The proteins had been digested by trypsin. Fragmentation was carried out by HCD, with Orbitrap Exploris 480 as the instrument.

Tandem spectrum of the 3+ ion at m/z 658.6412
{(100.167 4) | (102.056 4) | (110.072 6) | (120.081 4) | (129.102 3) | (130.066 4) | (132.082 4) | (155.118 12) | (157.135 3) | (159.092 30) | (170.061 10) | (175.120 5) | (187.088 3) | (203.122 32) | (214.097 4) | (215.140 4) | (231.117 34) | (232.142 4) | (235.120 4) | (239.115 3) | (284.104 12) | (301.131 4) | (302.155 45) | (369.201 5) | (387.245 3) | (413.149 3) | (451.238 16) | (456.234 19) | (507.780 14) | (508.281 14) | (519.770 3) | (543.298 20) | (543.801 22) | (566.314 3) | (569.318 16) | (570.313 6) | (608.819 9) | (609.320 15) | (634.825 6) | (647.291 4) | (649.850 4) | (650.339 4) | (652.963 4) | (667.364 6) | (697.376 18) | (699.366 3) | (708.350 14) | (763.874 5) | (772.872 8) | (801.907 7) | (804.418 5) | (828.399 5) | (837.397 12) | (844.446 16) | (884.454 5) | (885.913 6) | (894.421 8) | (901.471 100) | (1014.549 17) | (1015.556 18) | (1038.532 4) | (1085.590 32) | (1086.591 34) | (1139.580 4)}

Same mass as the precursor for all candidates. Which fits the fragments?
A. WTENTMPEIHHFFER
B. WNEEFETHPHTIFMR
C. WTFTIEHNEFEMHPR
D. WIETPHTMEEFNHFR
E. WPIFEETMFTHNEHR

Answer B: WNEEFETHPHTIFMR. The number of matched b and y ions is 3 for A, 15 for B, 2 for C, 2 for D and 2 for E.

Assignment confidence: secure
Ion assignments: 175.12 is y1, 566.31 is y4, 667.36 is y5, 804.42 is y6, 901.47 is y7, 451.24 is y7++, 1038.53 is y8, 519.77 is y8++, 1139.58 is y9, 634.83 is y10++, 708.35 is y11++, 772.87 is y12++, 837.40 is y13++, 894.42 is y14++, 301.13 is b2, 650.34 is y5-NH3, 884.45 is y7-NH3, 763.87 is y12-H2O++, 828.40 is y13-H2O++, 885.91 is y14-NH3++, 284.10 is b2-NH3, 413.15 is b3-NH3, 652.96 is precursor-NH3+++, 102.06 is E immonium, 110.07 is H immonium, 120.08 is F immonium, 159.09 is W immonium
Apparently also in the isolation window: VMALGFQLSHGR (2+, m/z 658.36): 231.12 is b2, 232.14 is y2, 302.16 is b3, 369.20 is y3, 456.23 is y4, 569.32 is y5, 697.38 is y6, 844.45 is y7, 1014.55 is y9, 1085.59 is y10